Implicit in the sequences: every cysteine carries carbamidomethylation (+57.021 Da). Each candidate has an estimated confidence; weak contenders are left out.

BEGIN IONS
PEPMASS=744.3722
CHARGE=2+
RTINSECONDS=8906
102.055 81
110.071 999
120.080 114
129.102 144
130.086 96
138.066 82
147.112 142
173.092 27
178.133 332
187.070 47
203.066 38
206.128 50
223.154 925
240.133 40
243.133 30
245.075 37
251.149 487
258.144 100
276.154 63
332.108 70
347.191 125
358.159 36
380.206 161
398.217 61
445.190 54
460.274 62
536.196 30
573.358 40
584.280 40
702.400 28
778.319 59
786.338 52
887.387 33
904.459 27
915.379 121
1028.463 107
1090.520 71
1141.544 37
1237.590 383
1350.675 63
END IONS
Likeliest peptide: HIFGESDELIAEK (0.99)
Chemical formula: C66H102N16O23
Monoisotopic mass: 1486.7304 Da
Bond coverage: 10 of 12
Source protein: Triosephosphate isomerase (bma-tpi-1, A0A0J9YA50)
Species: Brugia malayi
Measured neutral mass: 1486.730 Da
Peaks accounted for:
102.055 E immonium
110.071 H immonium
120.080 F immonium
129.102 y1-H2O
130.086 y1-NH3
147.112 y1
187.070 int. GE
203.066 int. SD
223.154 a2
243.133 int. EL
245.075 int. DE
251.149 b2
258.144 y2-H2O
276.154 y2
332.108 int. ESD
347.191 y3
358.159 int. DEL
380.206 b3-H2O
398.217 b3
445.190 int. SDEL
460.274 y4
573.358 y5
584.280 b5
702.400 y6
786.338 b7
887.387 a8
904.459 y8
915.379 b8
1028.463 b9
1090.520 y10
1141.544 b10
1237.590 y11
1350.675 y12

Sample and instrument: Sample source (organism): Brugia malayi. Experimental condition: material: whole worms; time: adult male; treatment: PNGase F deglycosylation in 18O water; extract: total tryptic peptides (no enrichment). Enzyme: trypsin. Instrument = Q Exactive.